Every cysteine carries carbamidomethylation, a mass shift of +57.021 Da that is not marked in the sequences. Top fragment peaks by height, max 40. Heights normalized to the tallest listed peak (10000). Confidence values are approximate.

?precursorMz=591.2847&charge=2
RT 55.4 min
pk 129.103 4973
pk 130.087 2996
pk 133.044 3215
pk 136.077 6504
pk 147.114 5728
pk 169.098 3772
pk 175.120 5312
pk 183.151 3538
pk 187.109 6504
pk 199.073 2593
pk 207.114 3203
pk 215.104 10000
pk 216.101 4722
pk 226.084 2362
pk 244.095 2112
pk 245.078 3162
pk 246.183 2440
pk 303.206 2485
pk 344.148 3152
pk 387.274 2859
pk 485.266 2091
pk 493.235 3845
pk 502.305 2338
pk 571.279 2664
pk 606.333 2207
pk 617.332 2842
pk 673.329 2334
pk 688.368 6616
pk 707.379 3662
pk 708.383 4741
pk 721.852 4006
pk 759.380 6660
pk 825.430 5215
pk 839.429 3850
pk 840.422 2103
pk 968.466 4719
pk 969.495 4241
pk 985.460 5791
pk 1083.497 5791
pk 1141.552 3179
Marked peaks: 147.114 (y1); 246.183 (y2); 606.333 (y5); 707.379 (y6); 215.104 (b2); 344.148 (b3); 129.103 (y1-H2O); 130.087 (y1-NH3); 187.109 (a2); 133.044 (imm C(cam))
Plausible peptides:
* VDEMTSCIVK 0.99
Modifications: only the fixed ones | Molecular formula: C48H84N12O18S2 | Calculated monoisotopic mass: 1180.5468 Da | Precursor mass error: +6.8 ppm | Matched intensity: 28% | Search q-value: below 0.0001 | Neutral mass: 1180.555 Da

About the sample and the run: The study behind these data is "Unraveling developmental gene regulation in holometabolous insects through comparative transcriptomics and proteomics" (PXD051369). organism=Bombyx mori. Sample details: material: whole animal; time: egg, freshly laid (white); stage: egg. Proteins were cut into peptides with trypsin. Acquisition details: instrument Orbitrap Exploris 480, fragmentation HCD.